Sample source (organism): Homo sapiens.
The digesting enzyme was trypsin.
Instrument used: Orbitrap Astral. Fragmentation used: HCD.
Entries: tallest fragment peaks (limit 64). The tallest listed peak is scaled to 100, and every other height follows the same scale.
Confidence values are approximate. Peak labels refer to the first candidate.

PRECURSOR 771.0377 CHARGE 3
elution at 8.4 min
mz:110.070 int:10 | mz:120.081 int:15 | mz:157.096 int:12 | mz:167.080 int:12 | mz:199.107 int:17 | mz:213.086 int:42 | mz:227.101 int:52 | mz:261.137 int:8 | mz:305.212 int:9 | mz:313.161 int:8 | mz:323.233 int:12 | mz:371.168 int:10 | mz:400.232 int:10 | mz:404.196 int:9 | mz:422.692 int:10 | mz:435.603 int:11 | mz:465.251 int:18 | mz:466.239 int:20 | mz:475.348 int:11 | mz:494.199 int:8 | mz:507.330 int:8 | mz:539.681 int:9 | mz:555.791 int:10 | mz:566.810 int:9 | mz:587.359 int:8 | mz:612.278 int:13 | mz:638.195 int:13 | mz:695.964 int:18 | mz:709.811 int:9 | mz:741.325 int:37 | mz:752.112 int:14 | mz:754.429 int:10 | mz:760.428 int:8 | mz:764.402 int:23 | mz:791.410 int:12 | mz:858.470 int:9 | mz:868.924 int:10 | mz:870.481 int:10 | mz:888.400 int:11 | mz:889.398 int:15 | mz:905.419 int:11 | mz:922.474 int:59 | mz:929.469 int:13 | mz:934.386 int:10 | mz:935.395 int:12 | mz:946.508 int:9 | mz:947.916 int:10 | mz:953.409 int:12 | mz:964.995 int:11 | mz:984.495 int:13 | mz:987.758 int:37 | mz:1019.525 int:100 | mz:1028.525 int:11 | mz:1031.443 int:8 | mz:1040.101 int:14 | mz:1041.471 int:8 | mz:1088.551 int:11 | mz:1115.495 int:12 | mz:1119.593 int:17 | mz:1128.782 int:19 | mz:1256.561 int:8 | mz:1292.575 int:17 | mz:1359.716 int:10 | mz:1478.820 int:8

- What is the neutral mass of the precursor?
  That works out to 2310.091 Da: (m/z − 1.00728) × 3.

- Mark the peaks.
  1019.525 (y9), 922.474 (y8), 741.325 (b3), 764.402 (y6), 465.251 (b1), 1292.575 (b8), 120.081 (imm. F), 612.278 (b2), 1115.495 (b7-CH4SO), 935.395 (b5-H2O), 953.409 (b5), 305.212 (intact tag), 566.810 (y10++)

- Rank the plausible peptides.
  (+304.21)-C(+57.02)M(+15.99)EPDPEIPSAFNSLQR (0.99)